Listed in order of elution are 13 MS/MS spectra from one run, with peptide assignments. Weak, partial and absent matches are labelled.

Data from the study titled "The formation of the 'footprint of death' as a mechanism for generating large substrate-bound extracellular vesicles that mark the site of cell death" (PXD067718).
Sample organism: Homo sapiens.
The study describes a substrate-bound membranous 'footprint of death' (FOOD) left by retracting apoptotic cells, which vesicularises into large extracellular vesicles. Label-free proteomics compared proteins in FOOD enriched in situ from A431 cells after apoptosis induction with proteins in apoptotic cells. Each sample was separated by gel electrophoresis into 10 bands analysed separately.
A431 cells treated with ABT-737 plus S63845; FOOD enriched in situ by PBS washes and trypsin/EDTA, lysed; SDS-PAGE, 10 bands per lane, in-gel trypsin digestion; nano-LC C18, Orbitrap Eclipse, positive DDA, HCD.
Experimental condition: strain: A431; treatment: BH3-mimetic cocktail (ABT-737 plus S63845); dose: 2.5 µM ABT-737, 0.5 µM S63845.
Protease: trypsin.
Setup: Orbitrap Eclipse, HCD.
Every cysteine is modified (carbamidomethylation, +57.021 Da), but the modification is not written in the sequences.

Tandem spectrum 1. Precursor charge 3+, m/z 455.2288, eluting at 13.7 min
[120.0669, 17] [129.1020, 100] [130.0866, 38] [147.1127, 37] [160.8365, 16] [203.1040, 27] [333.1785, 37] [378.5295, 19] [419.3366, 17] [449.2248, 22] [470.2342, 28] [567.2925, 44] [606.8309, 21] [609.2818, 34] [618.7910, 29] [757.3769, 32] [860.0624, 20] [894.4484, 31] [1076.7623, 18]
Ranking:
#1 TEERQLHHGEK - confident
Identified fragments: y1-H2O (129.10) | y1-NH3 (130.09) | y1 (147.11) | a2 (203.10) | y3 (333.18) | y9+++ (378.53) | parent-H2O+++ (449.22) | y4 (470.23) | y9++ (567.29) | b10++ (609.28) | b6 (757.38) | b7 (894.45)

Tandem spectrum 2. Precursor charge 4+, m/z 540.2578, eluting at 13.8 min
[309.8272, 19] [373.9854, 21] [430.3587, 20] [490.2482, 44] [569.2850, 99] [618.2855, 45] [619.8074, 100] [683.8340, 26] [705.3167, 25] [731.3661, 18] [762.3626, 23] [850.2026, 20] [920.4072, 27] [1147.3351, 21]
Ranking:
#1 SRTGSESSQTGTSTTSSRNAR - probable
Identified fragments: y9++ (490.25) | y11++ (569.29) | b6 (618.29) | y12++ (619.81) | y13++ (683.83) | b7 (705.32) | y15-NH3++ (762.36) | b9 (920.41)

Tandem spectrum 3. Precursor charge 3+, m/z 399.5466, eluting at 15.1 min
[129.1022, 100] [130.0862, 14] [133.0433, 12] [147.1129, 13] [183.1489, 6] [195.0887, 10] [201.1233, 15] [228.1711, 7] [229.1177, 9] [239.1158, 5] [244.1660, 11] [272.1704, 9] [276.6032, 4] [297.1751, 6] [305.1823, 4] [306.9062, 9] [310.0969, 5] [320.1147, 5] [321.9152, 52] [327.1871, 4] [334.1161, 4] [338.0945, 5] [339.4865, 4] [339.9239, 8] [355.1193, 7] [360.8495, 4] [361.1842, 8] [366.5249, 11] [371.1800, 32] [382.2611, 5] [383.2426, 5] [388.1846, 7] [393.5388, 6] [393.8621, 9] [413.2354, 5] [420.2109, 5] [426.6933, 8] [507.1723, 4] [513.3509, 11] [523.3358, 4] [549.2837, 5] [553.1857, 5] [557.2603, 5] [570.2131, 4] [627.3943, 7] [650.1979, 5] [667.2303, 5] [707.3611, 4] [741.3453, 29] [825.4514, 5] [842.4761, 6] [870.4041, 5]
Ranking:
#1 VKVEPSHDASK - confident
Identified fragments: y1-H2O (129.10) | y1-NH3 (130.09) | y1 (147.11) | b2 (228.17) | y3 (305.18) | y10+++ (366.52) | y7++ (371.18) | y4 (420.21) | y8-H2O++ (426.69) | y10++ (549.28) | y8 (870.40)
Looks chimeric with: CGHTNNLRPK, charge 3, m/z 399.54; its peaks: y2 (244.17) | b3 (355.12) | y4 (513.35) | b5 (570.21) | y5 (627.39)

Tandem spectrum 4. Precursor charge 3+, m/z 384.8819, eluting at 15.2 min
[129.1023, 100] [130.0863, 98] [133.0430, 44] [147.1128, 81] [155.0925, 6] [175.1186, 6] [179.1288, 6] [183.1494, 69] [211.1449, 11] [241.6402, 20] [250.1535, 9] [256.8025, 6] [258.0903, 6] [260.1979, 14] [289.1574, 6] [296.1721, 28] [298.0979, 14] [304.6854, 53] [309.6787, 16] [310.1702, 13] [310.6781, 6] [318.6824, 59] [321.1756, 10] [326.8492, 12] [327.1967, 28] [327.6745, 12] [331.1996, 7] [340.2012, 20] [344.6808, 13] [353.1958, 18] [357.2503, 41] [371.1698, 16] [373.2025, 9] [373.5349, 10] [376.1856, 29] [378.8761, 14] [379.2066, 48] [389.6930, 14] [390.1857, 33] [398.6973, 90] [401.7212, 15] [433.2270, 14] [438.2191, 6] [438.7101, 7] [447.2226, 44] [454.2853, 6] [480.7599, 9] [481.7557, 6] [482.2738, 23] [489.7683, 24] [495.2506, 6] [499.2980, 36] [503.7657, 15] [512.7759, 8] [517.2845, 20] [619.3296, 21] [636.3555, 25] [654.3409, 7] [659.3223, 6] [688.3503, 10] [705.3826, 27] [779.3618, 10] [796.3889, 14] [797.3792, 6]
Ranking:
#1 KRVDHCPIK - confident
Identified fragments: y1-H2O (129.10) | y1-NH3 (130.09) | imm. C(cam) (133.04) | y1 (147.11) | y3++ (179.13) | int. PI-CO (183.15) | int. PI (211.14) | b4-NH3++ (241.64) | b4++ (250.15) | int. CP (258.09) | y2 (260.20) | int. HC (298.10) | b5-H2O++ (309.68) | b5-NH3++ (310.17) | b5++ (318.68) | y5++ (327.67) | y3 (357.25) | y6-H2O++ (376.19) | parent-H2O+++ (378.88) | parent-NH3+++ (379.21) | b6-H2O++ (389.69) | b6-NH3++ (390.19) | b6++ (398.70) | b7-H2O++ (438.22) | b7-NH3++ (438.71) | b7++ (447.22) | b4-NH3 (482.27) | b8-NH3++ (495.25) | b4 (499.30) | b8++ (503.77) | y8++ (512.78) | y4 (517.28) | b5-NH3 (619.33) | b5 (636.36) | y5 (654.34) | b6-NH3 (779.36) | b6 (796.39)

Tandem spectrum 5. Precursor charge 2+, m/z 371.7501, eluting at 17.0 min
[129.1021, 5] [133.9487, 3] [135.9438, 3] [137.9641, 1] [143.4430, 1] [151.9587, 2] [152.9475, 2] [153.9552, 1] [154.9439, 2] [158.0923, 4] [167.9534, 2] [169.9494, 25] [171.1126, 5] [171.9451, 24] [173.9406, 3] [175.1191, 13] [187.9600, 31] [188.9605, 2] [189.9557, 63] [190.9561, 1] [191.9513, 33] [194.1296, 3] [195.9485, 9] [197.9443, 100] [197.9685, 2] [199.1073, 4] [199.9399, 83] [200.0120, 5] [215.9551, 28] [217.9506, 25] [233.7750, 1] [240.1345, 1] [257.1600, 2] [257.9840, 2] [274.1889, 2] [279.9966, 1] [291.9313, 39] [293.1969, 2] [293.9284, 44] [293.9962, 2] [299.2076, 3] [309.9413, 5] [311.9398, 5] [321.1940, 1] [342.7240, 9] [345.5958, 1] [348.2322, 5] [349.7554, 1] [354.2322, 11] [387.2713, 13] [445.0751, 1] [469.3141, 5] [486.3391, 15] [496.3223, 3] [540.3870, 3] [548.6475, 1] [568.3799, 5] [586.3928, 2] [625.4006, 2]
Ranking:
#1 GIKGLVR - probable
Identified fragments: y1-NH3 (158.09) | b2 (171.11) | y1 (175.12) | y2-NH3 (257.16) | y2 (274.19) | b3 (299.21) | y3 (387.27) | b5 (469.31) | a6 (540.39) | b6 (568.38)

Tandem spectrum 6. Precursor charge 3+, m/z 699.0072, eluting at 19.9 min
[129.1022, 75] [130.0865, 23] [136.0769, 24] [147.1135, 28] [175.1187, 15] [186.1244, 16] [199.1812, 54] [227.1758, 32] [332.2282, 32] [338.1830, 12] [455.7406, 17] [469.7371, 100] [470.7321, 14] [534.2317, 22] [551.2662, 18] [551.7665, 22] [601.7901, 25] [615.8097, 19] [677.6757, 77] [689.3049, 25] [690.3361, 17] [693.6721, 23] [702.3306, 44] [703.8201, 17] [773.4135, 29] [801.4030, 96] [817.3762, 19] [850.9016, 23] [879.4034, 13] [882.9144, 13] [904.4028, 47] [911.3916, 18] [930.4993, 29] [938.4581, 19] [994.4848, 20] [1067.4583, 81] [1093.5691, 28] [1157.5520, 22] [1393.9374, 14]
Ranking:
#1 RGQTCVVHYTGM[Oxidation]LEDGKK - probable
Identified fragments: y1-H2O (129.10) | y1-NH3 (130.09) | imm. Y (136.08) | y1 (147.11) | y3 (332.23) | b8++ (469.74) | b9++ (551.27) | b9++ iso1 (551.77) | b10++ (601.79) | parent-CH4SO+++ (677.68) | b6 (702.33) | b12++ (703.82) | a7 (773.41) | b7 (801.40) | b8 (938.46) | y9 (994.48) | y10 (1157.55)

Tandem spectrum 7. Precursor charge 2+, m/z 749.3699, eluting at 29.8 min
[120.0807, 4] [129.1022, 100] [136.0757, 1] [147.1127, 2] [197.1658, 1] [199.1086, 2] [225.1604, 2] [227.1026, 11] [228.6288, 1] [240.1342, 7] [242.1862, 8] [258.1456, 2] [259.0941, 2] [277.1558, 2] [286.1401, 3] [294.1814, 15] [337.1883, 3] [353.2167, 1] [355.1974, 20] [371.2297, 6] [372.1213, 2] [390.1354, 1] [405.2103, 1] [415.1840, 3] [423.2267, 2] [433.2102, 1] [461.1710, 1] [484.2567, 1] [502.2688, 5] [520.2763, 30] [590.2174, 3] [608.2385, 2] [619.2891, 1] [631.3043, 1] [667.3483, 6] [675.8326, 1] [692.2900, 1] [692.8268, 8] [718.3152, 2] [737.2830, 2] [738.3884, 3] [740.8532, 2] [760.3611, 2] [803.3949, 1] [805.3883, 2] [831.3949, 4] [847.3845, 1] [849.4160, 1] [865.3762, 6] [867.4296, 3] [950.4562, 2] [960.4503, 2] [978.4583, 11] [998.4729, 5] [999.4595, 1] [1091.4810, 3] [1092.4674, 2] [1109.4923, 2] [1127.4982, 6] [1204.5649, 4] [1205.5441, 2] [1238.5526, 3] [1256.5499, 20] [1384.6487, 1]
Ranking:
#1 IKEEMEAFPEKF - confident
Identified fragments: imm. F (120.08) | int. PE-CO (199.11) | b2-NH3 (225.16) | int. PE (227.10) | int. KE-H2O (240.13) | b2 (242.19) | int. KE (258.15) | int. EE (259.09) | y2-NH3 (277.16) | y2 (294.18) | int. PEK-H2O (337.19) | b3-H2O (353.22) | int. PEK (355.20) | b3 (371.23) | int. EEM-H2O (372.12) | int. EEM (390.14) | y3-H2O (405.21) | y3 (423.23) | int. EMEA (461.17) | y4-H2O (502.27) | y4 (520.28) | b5 (631.30) | y5 (667.35) | y11++ (692.83) | y6 (738.39) | parent-NH3++ (740.85) | b6 (760.36) | a7 (803.39) | b7 (831.39) | y7-H2O (849.42) | y7 (867.43) | b8-H2O (960.45) | b8 (978.46) | y8 (998.47) | y9-H2O (1109.49) | y9 (1127.50) | b10 (1204.56) | y10-H2O (1238.55) | y10 (1256.55) | y11 (1384.65)

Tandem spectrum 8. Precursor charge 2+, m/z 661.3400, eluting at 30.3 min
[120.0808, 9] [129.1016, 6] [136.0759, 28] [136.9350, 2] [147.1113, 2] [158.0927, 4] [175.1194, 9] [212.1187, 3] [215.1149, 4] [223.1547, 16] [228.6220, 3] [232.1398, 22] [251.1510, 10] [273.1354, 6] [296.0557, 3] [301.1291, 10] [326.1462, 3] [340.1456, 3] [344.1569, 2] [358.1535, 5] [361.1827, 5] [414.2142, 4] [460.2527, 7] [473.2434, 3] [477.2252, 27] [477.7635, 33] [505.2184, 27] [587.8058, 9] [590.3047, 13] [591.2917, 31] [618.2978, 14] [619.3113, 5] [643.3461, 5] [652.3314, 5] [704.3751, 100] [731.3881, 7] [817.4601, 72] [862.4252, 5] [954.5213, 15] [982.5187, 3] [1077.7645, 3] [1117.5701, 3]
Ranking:
#1 FGYHIIMVEGR - confident
Identified fragments: imm. F (120.08) | imm. Y (136.08) | y1-NH3 (158.09) | y1 (175.12) | y2-NH3 (215.11) | int. HI-CO (223.15) | y2 (232.14) | int. HI (251.15) | int. YH-CO (273.14) | int. YH (301.13) | y3-NH3 (344.16) | int. GYH (358.15) | y3 (361.18) | int. YHI (414.21) | y4 (460.25) | int. IMVE (473.24) | a4 (477.23) | y8++ (477.76) | b4 (505.22) | y10++ (587.81) | a5 (590.30) | y5 (591.29) | b5 (618.30) | parent-H2O++ (652.33) | y6 (704.38) | b6 (731.39) | y7 (817.46) | b7 (862.43) | y8 (954.52) | y9 (1117.57)

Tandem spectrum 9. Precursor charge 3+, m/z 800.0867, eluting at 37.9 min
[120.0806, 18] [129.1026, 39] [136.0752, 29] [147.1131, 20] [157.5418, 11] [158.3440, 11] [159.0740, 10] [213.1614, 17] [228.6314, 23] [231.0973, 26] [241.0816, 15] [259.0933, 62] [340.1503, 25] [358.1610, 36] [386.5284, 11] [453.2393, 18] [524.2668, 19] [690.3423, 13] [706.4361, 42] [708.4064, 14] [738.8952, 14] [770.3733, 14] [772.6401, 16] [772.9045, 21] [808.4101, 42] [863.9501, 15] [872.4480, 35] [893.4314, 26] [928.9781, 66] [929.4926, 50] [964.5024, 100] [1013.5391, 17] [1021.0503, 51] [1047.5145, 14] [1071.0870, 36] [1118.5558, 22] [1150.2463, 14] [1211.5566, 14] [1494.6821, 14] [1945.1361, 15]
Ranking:
#1 EEVLALQAEVAQREEELNSLK - probable
Identified fragments: y1-H2O (129.10) | y1 (147.11) | int. VL (213.16) | a2 (231.10) | b2-H2O (241.08) | b2 (259.09) | b3-H2O (340.15) | b3 (358.16) | b4-H2O (453.24) | b5-H2O (524.27) | y13++ (772.90) | y14++ (808.41) | y15-NH3++ (863.95) | y15++ (872.45) | y16++ (928.98) | y17++ (964.50) | y18++ (1021.05)

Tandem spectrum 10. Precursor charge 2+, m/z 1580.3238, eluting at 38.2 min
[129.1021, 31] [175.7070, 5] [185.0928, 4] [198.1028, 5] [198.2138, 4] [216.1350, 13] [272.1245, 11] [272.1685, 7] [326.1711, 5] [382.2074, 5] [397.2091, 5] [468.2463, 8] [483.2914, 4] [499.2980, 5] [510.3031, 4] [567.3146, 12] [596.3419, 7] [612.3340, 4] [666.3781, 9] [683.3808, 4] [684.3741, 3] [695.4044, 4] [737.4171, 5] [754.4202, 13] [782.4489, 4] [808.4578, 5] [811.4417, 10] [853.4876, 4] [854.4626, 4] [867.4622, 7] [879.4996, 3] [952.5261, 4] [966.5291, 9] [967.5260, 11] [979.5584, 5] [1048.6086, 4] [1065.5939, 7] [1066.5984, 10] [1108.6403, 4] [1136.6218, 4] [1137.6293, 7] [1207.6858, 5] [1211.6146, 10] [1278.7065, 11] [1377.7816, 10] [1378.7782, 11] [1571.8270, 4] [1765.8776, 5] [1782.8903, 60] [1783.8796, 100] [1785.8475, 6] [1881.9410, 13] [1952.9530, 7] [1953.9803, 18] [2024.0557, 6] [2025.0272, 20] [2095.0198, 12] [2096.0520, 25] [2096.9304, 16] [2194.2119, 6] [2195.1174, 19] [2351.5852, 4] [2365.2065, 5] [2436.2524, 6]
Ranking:
#1 [Acetyl]-AASKPVEAAVVAAAVPSSGSGVGGGGTAGPGTGGLPR - probable
Identified fragments: b2 (185.09) | b3 (272.12) | y2 (272.17) | int. PVE (326.17) | b4-H2O (382.21) | int. PVEA (397.21) | int. PVEAA (468.25) | y5 (499.30) | int. PVEAAV (567.31) | b6 (596.34) | y8 (754.42) | y9 (811.44) | b9 (867.46) | b10 (966.53) | b11 (1065.59) | a12 (1108.64) | b12 (1136.62) | b13 (1207.69) | y15 (1211.61) | b14 (1278.71) | b15 (1377.78) | b15 iso1 (1378.78) | parent-NH3++ (1571.83) | y22-NH3 (1765.88) | y22 (1782.89) | y22 iso1 (1783.88) | y23 (1881.94) | y24 (1952.95)

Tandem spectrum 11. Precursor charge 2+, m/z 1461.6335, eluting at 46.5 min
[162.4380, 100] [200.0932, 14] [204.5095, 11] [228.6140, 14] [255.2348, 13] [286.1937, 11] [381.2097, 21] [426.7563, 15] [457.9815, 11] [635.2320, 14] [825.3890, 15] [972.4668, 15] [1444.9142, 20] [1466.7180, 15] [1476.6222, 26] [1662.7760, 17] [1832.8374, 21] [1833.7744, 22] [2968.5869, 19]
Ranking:
#1 STDYANFYQGLWDCTGAFSDELSFK - possible
Identified fragments: y3 (381.21) | b6-NH3 (635.23) | y7 (825.39) | y8 (972.47) | y13 (1476.62) | y16 (1832.84)

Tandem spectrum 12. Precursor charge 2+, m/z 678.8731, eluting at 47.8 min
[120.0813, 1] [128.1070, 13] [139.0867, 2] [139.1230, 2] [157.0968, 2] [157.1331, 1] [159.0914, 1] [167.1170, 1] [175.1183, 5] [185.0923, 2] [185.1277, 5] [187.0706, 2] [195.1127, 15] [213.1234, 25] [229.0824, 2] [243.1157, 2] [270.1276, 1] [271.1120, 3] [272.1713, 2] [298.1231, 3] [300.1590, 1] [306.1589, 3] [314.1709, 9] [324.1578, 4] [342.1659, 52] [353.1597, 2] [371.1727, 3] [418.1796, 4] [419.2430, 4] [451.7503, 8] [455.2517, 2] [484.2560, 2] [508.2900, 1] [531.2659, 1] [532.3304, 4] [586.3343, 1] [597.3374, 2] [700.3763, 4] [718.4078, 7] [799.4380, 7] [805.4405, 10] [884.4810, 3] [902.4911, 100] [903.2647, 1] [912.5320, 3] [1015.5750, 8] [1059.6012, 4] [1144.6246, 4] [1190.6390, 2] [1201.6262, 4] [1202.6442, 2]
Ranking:
#1 [Acetyl]-ADILLREEDLK - possible
Identified fragments: b2 (229.08) | a3 (314.17) | b3-H2O (324.16) | b3 (342.17) | y7++ (451.75) | b4 (455.25) | y8++ (508.29) | y7-H2O (884.48) | y7 (902.49) | y8 (1015.58)

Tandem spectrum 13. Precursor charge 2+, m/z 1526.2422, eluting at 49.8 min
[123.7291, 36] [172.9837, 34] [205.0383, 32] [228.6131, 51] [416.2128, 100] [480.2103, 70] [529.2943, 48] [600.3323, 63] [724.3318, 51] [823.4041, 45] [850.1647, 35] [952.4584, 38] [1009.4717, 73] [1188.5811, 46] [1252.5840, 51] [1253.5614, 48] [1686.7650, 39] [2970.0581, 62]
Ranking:
#1 STNLLAAETASLEEQLQGWGEVMLM[Oxidation]ADK - probable
Identified fragments: b4 (416.21) | y4 (480.21) | b5 (529.29) | b6 (600.33) | y6 (724.33) | y7 (823.40) | y8 (952.46) | y9 (1009.47) | y11 (1252.58) | y23-NH3++ (1253.56)